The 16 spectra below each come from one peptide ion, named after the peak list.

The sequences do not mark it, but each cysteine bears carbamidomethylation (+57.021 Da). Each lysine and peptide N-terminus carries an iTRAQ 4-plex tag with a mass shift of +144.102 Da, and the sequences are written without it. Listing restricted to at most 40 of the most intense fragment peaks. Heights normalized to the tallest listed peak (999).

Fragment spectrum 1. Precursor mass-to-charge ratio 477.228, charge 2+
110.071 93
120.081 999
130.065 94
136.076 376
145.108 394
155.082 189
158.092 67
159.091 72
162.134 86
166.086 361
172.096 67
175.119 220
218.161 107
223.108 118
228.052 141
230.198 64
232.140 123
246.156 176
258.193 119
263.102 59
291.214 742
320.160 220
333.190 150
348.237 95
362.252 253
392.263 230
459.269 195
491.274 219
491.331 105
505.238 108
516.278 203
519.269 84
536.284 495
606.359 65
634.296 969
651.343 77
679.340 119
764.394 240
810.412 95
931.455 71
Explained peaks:
- 166.086: y1 +F
- 223.108: y2 +G
- 320.160: y3 +P
- 246.156: b1 +T
- 333.190: b2 +S
- 519.269: b3 +W
- 634.296: b4 +D
- 218.161: a1
- 491.274: a3
- 155.082: internal-PG
- 120.081: Imm-F
- 159.091: Imm-W
- 145.108: whole tag
Peptide: TSWDPGF
Estimated confidence: 99%
Elemental formula: C42[13C]3H60N9[15N]O13; Share of listed intensity explained: 47%; Observed mass: 952.441 Da; Residues whose order the peaks leave open: none

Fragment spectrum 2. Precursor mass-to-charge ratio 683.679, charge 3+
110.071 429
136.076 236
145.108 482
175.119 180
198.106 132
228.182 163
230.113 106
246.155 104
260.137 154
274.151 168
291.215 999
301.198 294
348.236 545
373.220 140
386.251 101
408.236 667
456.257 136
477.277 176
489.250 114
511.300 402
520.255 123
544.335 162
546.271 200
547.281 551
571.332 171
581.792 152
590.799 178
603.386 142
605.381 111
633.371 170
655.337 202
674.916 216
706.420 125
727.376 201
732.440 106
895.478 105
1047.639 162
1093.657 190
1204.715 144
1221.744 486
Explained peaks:
- 291.215: y1 +K
- 348.236: y2 +G
- 511.300: y3 +Y
- 727.376: y5 +SE
- 603.386: b2 +WK
- 408.236: b4^2+ +PD
- 547.281: b6^2+ +YD
- 590.799: b7^2+ +S
- 581.792: b7-H2O^2+
- 230.113: internal-SAA
- 136.076: Imm-Y
- 145.108: whole tag
Peptide: WKPDYDSAASEYGK
Estimated confidence: 99%
Elemental formula: C85[13C]9H137N20[15N]3O28; Share of listed intensity explained: 48%; Observed mass: 2048.015 Da; Residues whose order the peaks leave open: W1-K2, P3-D4, Y5-D6, S10-E11

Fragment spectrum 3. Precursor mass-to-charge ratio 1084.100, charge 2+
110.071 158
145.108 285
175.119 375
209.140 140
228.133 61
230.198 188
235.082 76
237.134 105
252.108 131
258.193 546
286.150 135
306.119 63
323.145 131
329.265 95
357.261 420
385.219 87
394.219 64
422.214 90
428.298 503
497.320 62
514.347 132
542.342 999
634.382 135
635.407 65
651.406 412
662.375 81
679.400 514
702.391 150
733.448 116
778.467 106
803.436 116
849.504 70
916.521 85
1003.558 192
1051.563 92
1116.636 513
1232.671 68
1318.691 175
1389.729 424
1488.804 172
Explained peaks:
- 175.119: y1 +R
- 702.391: y7
- 803.436: y8 +T
- 916.521: y9 +L
- 1003.558: y10 +S
- 1116.636: y11 +I
- 1318.691: y13 +SD
- 1389.729: y14 +A
- 1488.804: y15 +V
- 258.193: b1 +L
- 357.261: b2 +V
- 428.298: b3 +A
- 542.342: b4 +N
- 679.400: b5 +H
- 778.467: b6 +V
- 849.504: b7 +A
- 1051.563: b9 +SD
- 286.150: y2-NH3
- 385.219: y3-NH3
- 662.375: b5-NH3
- 230.198: a1
- 329.265: a2
- 514.347: a4
- 651.406: a5
- 209.140: internal-HV-CO
- 228.133: internal-VQ
- 237.134: internal-HV
- 252.108: internal-NH
- 323.145: internal-ANH
- 422.214: internal-VANH
- 110.071: Imm-H
- 145.108: whole tag
Peptide: LVANHVASDISLTGGSVVQR
Estimated confidence: 99%
Elemental formula: C90[13C]3H159N28[15N]O30; Share of listed intensity explained: 92%; Observed mass: 2166.185 Da; Residues whose order the peaks leave open: S8-D9, G14-Q19

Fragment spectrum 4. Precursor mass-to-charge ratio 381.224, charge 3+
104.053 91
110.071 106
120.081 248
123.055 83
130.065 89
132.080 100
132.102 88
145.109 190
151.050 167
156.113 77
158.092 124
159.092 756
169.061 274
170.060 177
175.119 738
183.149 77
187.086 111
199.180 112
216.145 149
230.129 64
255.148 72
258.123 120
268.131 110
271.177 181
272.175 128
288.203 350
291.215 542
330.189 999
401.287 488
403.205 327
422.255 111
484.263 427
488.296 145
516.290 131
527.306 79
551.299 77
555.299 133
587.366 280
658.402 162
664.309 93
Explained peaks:
- 175.119: y1 +R
- 288.203: y2 +L
- 401.287: y3 +I
- 587.366: y4 +W
- 658.402: y5 +A
- 216.145: b1 +A
- 330.189: b2 +N
- 484.263: b4 +PG
- 555.299: b5 +A
- 158.092: y1-NH3
- 271.177: y2-NH3
- 527.306: a5
- 230.129: internal-AW-CO
- 258.123: internal-AW
- 159.092: Imm-W
- 145.109: whole tag
Peptide: ANPGAWILR
Estimated confidence: 99%
Elemental formula: C50[13C]3H84N15[15N]O12; Share of listed intensity explained: 60%; Observed mass: 1140.650 Da; Residues whose order the peaks leave open: P3-G4

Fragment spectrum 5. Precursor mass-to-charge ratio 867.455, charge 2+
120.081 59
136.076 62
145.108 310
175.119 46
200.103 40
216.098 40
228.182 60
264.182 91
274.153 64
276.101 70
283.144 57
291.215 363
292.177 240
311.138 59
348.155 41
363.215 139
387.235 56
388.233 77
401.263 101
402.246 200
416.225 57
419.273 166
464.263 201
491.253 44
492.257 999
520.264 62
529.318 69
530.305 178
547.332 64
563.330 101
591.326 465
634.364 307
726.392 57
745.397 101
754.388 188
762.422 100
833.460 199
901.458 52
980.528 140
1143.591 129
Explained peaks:
- 291.215: y1 +K
- 419.273: y2 +Q
- 547.332: y3 +Q
- 634.364: y4 +S
- 762.422: y5 +Q
- 833.460: y6 +A
- 980.528: y7 +F
- 1143.591: y8 +Y
- 292.177: b1 +F
- 363.215: b2 +A
- 492.257: b3 +E
- 591.326: b4 +V
- 754.388: b5 +Y
- 901.458: b6 +F
- 401.263: y2-H2O
- 402.246: y2-NH3
- 529.318: y3-H2O
- 530.305: y3-NH3
- 745.397: y5-NH3
- 264.182: a1
- 464.263: a3
- 563.330: a4
- 726.392: a5
- 200.103: internal-AQ
- 216.098: internal-QS
- 283.144: internal-YF-CO
- 311.138: internal-YF
- 120.081: Imm-F
- 136.076: Imm-Y
- 145.108: whole tag
Peptide: FAEVYFAQSQQK
Estimated confidence: 99%
Elemental formula: C75[13C]6H120N18[15N]2O22; Share of listed intensity explained: 90%; Observed mass: 1732.895 Da; Residues whose order the peaks leave open: none

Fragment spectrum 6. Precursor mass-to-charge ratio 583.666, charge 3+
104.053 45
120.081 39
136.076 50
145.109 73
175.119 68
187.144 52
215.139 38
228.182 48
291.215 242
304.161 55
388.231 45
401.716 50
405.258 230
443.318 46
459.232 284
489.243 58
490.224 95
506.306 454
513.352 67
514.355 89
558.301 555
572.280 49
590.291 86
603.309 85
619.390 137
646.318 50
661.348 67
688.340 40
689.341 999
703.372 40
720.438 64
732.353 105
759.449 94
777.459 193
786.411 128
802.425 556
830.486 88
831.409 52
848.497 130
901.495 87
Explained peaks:
- 291.215: y1 +K
- 405.258: y2 +N
- 506.306: y3 +T
- 619.390: y4 +L
- 720.438: y5 +T
- 777.459: y6 +G
- 848.497: y7 +A
- 459.232: b3 +QAD
- 558.301: b4 +V
- 689.341: b5 +M
- 802.425: b6 +I
- 901.495: b7 +V
- 388.231: y2-NH3
- 759.449: y6-H2O
- 830.486: y7-H2O
- 661.348: a5
- 187.144: internal-TL-CO
- 215.139: internal-TL
- 104.053: Imm-M
- 145.109: whole tag
Peptide: QADVMIVAGTLTNK
Estimated confidence: 99%
Elemental formula: C70[13C]6H133N19[15N]2O23S; Share of listed intensity explained: 77%; Observed mass: 1747.976 Da; Residues whose order the peaks leave open: Q1-D3

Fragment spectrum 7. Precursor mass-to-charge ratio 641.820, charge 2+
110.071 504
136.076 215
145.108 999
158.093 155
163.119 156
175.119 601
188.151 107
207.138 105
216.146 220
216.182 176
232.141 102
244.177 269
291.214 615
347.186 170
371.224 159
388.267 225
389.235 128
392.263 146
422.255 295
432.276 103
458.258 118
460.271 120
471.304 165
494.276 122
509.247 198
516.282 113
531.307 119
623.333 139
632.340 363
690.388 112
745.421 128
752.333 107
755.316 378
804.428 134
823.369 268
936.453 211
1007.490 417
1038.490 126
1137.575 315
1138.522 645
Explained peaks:
- 175.119: y1 +R
- 509.247: y4 +GNY
- 752.333: y6 +NE
- 823.369: y7 +A
- 936.453: y8 +L
- 1007.490: y9 +A
- 347.186: b2 +MA
- 460.271: b3 +L
- 531.307: b4 +A
- 158.093: y1-NH3
- 432.276: a3
- 136.076: Imm-Y
- 145.108: whole tag
Peptide: MALANEGNYR
Estimated confidence: 99%
Elemental formula: C51[13C]3H87N16[15N]O17S; Share of listed intensity explained: 38%; Observed mass: 1281.625 Da; Residues whose order the peaks leave open: N5-E6, G7-Y9

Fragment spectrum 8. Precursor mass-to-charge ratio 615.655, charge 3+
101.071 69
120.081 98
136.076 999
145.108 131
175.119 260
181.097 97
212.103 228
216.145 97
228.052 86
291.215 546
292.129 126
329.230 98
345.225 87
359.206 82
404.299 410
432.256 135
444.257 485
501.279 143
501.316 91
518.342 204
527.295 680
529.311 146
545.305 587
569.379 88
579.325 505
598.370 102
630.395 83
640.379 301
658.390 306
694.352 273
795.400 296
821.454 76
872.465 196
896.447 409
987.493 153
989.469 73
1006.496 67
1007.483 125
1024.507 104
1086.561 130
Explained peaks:
- 175.119: y1 +R
- 345.225: y3 +GI
- 432.256: y4 +S
- 579.325: y5 +F
- 694.352: y6 +D
- 795.400: y7 +T
- 896.447: y8 +T
- 1024.507: y9 +Q
- 216.145: b1 +A
- 329.230: b2 +I
- 444.257: b3 +D
- 545.305: b4 +T
- 658.390: b5 +I
- 821.454: b6 +Y
- 1006.496: y9-H2O
- 1007.483: y9-NH3
- 527.295: b4-H2O
- 640.379: b5-H2O
- 630.395: a5
- 292.129: internal-YQ
- 101.071: Imm-Q
- 120.081: Imm-F
- 136.076: Imm-Y
- 145.108: whole tag
Peptide: AIDTIYQTTDFSGIR
Estimated confidence: 99%
Elemental formula: C79[13C]3H129N20[15N]O27; Share of listed intensity explained: 70%; Observed mass: 1843.943 Da; Residues whose order the peaks leave open: G13-I14

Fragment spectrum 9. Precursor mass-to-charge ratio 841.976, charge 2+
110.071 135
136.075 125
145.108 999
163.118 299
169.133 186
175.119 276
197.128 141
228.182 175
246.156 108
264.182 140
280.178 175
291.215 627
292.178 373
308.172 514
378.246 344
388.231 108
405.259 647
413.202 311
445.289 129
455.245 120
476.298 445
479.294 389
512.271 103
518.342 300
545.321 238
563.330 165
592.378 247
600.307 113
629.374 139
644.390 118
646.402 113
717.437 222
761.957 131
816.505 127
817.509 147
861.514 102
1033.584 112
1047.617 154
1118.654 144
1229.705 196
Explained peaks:
- 291.215: y1 +K
- 405.259: y2 +N
- 518.342: y3 +L
- 646.402: y4 +Q
- 717.437: y5 +A
- 816.505: y6 +V
- 308.172: b1 +Y
- 455.245: b2 +F
- 388.231: y2-NH3
- 629.374: y4-NH3
- 280.178: a1
- 413.202: internal-PVTD
- 512.271: internal-PVTDV
- 136.075: Imm-Y
- 145.108: whole tag
Peptide: YFPVTDVAQLNK
Estimated confidence: 90%
Elemental formula: C73[13C]6H123N17[15N]2O21; Share of listed intensity explained: 48%; Observed mass: 1681.937 Da; Residues whose order the peaks leave open: P3-D6

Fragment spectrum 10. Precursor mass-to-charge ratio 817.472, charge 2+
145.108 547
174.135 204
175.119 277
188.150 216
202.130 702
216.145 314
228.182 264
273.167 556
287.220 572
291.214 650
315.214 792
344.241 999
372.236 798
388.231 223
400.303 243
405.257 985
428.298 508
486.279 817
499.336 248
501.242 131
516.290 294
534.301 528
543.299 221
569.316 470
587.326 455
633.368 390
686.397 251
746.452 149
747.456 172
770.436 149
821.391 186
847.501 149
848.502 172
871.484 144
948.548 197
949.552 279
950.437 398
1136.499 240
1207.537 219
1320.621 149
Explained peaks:
- 291.214: y1 +K
- 405.257: y2 +N
- 534.301: y3 +E
- 633.368: y4 +V
- 746.452: y5 +L
- 847.501: y6 +T
- 948.548: y7 +T
- 216.145: b1 +A
- 273.167: b2 +G
- 372.236: b3 +V
- 486.279: b4 +N
- 587.326: b5 +T
- 686.397: b6 +V
- 388.231: y2-NH3
- 516.290: y3-H2O
- 569.316: b5-H2O
- 188.150: a1
- 344.241: a3
- 145.108: whole tag
Peptide: AGVNTVTTLVENK
Estimated confidence: 99%
Elemental formula: C65[13C]6H124N18[15N]2O23; Share of listed intensity explained: 59%; Observed mass: 1632.929 Da; Residues whose order the peaks leave open: none

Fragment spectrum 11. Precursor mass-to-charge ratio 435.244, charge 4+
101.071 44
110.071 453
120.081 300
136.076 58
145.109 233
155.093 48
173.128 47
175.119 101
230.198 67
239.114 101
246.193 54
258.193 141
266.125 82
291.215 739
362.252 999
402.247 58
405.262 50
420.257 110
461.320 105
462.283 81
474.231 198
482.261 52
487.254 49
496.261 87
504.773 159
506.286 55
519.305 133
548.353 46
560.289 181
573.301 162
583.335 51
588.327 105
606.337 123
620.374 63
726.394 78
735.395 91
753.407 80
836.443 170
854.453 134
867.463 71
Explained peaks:
- 291.215: y1 +K
- 362.252: y2 +A
- 461.320: y3 +V
- 548.353: y4 +S
- 258.193: b1 +L
- 405.262: b2 +F
- 462.283: b3 +G
- 519.305: b4 +G
- 606.337: b5 +S
- 753.407: b6 +F
- 854.453: b7 +T
- 496.261: b8^2+ +H
- 560.289: b9^2+ +Q
- 588.327: b5-H2O
- 735.395: b6-H2O
- 836.443: b7-H2O
- 487.254: b8-H2O^2+
- 230.198: a1
- 239.114: internal-TH
- 266.125: internal-HQ
- 101.071: Imm-Q
- 110.071: Imm-H
- 120.081: Imm-F
- 145.109: whole tag
Peptide: LFGGSFTHQASVAK
Estimated confidence: 99%
Elemental formula: C74[13C]6H124N20[15N]2O21; Share of listed intensity explained: 77%; Observed mass: 1736.947 Da; Residues whose order the peaks leave open: none

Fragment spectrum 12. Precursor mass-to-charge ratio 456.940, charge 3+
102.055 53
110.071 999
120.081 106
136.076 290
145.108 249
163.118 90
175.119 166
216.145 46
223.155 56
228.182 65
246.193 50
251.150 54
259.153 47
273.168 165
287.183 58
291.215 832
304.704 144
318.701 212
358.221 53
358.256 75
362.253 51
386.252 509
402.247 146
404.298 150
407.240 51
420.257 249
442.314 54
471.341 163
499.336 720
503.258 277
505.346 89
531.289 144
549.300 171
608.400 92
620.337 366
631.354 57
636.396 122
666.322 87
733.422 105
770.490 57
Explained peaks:
- 291.215: y1 +K
- 420.257: y2 +E
- 549.300: y3 +E
- 620.337: y4 +A
- 733.422: y5 +L
- 273.168: b1 +Q
- 386.252: b2 +L
- 499.336: b3 +L
- 636.396: b4 +H
- 318.701: b4^2+
- 402.247: y2-H2O
- 531.289: y3-H2O
- 358.256: a2
- 471.341: a3
- 608.400: a4
- 223.155: internal-LH-CO
- 251.150: internal-LH
- 102.055: Imm-E
- 110.071: Imm-H
- 145.108: whole tag
Peptide: QLLHLAEEK
Estimated confidence: 99%
Elemental formula: C56[13C]6H105N15[15N]2O17; Share of listed intensity explained: 73%; Observed mass: 1367.798 Da; Residues whose order the peaks leave open: none

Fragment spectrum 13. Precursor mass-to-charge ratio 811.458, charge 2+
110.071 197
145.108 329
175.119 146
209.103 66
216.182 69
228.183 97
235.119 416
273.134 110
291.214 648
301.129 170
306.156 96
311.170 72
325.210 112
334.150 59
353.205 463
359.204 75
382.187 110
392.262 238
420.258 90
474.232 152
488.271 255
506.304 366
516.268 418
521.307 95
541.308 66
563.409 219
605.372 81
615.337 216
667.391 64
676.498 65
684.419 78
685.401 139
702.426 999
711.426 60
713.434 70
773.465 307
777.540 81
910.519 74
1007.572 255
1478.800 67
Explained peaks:
- 291.214: y1 +K
- 392.262: y2 +T
- 506.304: y3 +N
- 605.372: y4 +V
- 702.426: y5 +P
- 773.465: y6 +A
- 910.519: y7 +H
- 1007.572: y8 +P
- 353.205: b2 +AH
- 516.268: b3 +Y
- 615.337: b4 +V
- 684.419: y5-H2O
- 685.401: y5-NH3
- 325.210: a2
- 488.271: a3
- 209.103: internal-HA
- 235.119: internal-PH
- 273.134: internal-HY-CO
- 301.129: internal-HY
- 306.156: internal-PHA
- 311.170: internal-PVN
- 110.071: Imm-H
- 145.108: whole tag
Peptide: AHYVPHAPVNTK
Estimated confidence: 99%
Elemental formula: C69[13C]6H116N20[15N]2O18; Share of listed intensity explained: 79%; Observed mass: 1620.901 Da; Residues whose order the peaks leave open: A1-H2

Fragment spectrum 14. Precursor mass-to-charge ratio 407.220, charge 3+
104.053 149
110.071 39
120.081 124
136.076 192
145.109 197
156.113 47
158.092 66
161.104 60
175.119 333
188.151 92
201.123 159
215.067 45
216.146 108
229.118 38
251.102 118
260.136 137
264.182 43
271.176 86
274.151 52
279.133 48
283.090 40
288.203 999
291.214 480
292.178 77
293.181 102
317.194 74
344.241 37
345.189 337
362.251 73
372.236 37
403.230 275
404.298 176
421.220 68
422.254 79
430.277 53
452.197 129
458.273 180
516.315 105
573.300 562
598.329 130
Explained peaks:
- 175.119: y1 +R
- 288.203: y2 +I
- 403.230: y3 +D
- 516.315: y4 +L
- 216.146: b1 +A
- 345.189: b2 +E
- 458.273: b3 +I
- 573.300: b4 +D
- 158.092: y1-NH3
- 271.176: y2-NH3
- 188.151: a1
- 317.194: a2
- 430.277: a3
- 201.123: internal-ID-CO
- 229.118: internal-ID
- 104.053: Imm-M
- 145.109: whole tag
Peptide: AEIDMLDIR
Estimated confidence: 99%
Elemental formula: C49[13C]3H90N13[15N]O17S; Share of listed intensity explained: 62%; Observed mass: 1218.638 Da; Residues whose order the peaks leave open: none

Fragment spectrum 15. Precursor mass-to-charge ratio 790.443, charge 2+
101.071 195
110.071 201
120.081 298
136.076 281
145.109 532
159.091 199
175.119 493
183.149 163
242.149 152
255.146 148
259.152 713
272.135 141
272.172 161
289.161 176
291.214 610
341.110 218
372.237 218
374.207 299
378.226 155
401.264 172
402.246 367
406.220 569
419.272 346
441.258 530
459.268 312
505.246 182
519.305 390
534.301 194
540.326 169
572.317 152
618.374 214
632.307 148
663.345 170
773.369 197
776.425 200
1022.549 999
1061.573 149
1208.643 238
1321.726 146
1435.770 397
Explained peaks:
- 175.119: y1 +R
- 272.172: y2 +P
- 1022.549: y8
- 1208.643: y10 +SV
- 1321.726: y11 +L
- 259.152: b1 +N
- 372.237: b2 +L
- 459.268: b3 +S
- 255.146: y2-NH3
- 441.258: b3-H2O
- 540.326: b4-H2O
- 374.207: internal-PLY
- 505.246: internal-PLYM
- 120.081: Imm-F
- 136.076: Imm-Y
- 145.109: whole tag
Peptide: NLSVPLYMVFPR
Estimated confidence: 95%
Elemental formula: C72[13C]3H118N17[15N]O17S; Share of listed intensity explained: 49%; Observed mass: 1578.871 Da; Residues whose order the peaks leave open: P5-F10
Likely also present: NFIVWLEDQK, 2+, precursor 790.44. Ions: y1 291.214, b2 406.220, y2 419.272, b3 519.305, y3 534.301, b4 618.374, y4 663.345, y5 776.425, y7 1061.573

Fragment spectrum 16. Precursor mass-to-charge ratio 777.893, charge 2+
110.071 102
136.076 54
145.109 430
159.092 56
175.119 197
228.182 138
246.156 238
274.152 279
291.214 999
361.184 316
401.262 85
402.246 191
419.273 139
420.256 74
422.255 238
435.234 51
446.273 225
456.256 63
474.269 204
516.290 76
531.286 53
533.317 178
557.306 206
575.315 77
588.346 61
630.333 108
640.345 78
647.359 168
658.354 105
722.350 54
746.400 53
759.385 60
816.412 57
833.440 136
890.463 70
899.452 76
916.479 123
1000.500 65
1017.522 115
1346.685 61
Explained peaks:
- 291.214: y1 +K
- 419.273: y2 +Q
- 533.317: y3 +N
- 647.359: y4 +N
- 833.440: y5 +W
- 274.152: b1 +E
- 361.184: b2 +S
- 474.269: b3 +L
- 575.315: b4 +T
- 722.350: b5 +M[+15.9949]
- 401.262: y2-H2O
- 402.246: y2-NH3
- 516.290: y3-NH3
- 630.333: y4-NH3
- 816.412: y5-NH3
- 916.479: y6-CH4SO
- 1017.522: y7-CH4SO
- 456.256: b3-H2O
- 557.306: b4-H2O
- 658.354: b5-CH4SO
- 246.156: a1
- 446.273: a3
- 159.092: Imm-W
- 145.109: whole tag
Peptide: ESLTM[+15.9949]WNNQK
Estimated confidence: 99%
Elemental formula: C61[13C]6H107N17[15N]2O21S; Share of listed intensity explained: 76%; Observed mass: 1553.771 Da; Residues whose order the peaks leave open: none

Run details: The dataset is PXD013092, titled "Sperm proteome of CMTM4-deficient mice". Sample origin: Mus musculus. Experimental condition: material: sperm; itraq mix: Cmtm4 knockout and wild type. The proteins underwent trypsin digestion. The measurements were made on Q Exactive.